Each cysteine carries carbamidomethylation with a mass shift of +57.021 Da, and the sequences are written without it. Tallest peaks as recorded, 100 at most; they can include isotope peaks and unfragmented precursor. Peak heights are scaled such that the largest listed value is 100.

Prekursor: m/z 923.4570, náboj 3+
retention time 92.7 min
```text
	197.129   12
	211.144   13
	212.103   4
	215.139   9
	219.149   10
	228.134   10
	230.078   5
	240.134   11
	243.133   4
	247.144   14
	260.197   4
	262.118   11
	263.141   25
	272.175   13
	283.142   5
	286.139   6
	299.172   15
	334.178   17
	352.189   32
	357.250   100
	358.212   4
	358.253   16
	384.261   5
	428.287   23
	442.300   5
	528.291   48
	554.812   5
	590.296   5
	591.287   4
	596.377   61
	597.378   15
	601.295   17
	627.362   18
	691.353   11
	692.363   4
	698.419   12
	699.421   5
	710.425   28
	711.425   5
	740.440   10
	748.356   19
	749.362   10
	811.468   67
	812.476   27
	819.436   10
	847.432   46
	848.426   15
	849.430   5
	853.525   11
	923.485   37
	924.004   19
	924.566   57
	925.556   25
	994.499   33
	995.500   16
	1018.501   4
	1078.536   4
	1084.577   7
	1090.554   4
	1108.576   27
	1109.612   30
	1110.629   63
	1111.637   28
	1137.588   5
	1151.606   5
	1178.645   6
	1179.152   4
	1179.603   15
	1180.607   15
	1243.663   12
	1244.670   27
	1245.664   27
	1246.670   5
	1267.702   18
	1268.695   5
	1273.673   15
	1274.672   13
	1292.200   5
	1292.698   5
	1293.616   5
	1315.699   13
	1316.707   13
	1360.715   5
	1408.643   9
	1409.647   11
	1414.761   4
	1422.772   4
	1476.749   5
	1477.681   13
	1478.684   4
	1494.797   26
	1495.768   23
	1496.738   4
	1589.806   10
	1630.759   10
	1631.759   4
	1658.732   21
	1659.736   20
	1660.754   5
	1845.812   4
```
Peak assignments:
* 260.197 = y2
* 357.250 = y3
* 428.287 = y4
* 596.377 = y6
* 710.425 = y7
* 811.468 = y8
* 1110.629 = y10
* 1273.673 = y11
* 1360.715 = y12
* 1589.806 = y14
* 601.295 = b5
* 748.356 = b6
* 847.432 = b7
* 994.499 = b8
* 590.296 = b10^2
* 1293.616 = b11
* 1408.643 = b12
* 1658.732 = b14
* 1477.681 = b13-H2O
* 819.436 = a7
* 1630.759 = a14
* 197.129 = int(LT-H2O)
* 211.144 = int(PL)
* 212.103 = int(NP)
* 215.139 = int(LT)
* 230.078 = int(ND)
* 240.134 = int(PAA)
* 262.118 = int(FN)
* 283.142 = int(NPA)
* 358.253 = y3+i
* 597.378 = y6+i
* 711.425 = y7+i
* 749.362 = b6+i
* 812.476 = y8+i
* 995.500 = b8+i
* 1111.637 = y10+i
* 1274.672 = y11+i
* 1409.647 = b12+i
* 1478.684 = b13-H2O+i
* 1631.759 = a14+i
* 1659.736 = b14+i
Candidate: LDRTDFVFNANDSYWLTNPAAPLK
How sure: 99%
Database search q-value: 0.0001 | Protein match: Penicillin acylase family protein (MXAN_2906, Q1D8A6) | Protein positions: 491-514 | Measured neutral mass: 2767.349 Da
Probably co-isolated: VFFDADGELLIVPQAGR (2+), giving b2 247.144, y5 528.291, y6 627.362, y7 740.440, y8 853.525, y12 1267.702

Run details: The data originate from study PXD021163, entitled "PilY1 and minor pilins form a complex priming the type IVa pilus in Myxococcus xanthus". The biological source of the sample is Myxococcus xanthus DK 1622. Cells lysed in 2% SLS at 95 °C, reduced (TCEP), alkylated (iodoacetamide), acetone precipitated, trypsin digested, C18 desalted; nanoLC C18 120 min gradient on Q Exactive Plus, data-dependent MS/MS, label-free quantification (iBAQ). Sample conditions: strain: DK1622 derivative. The digesting enzyme was trypsin.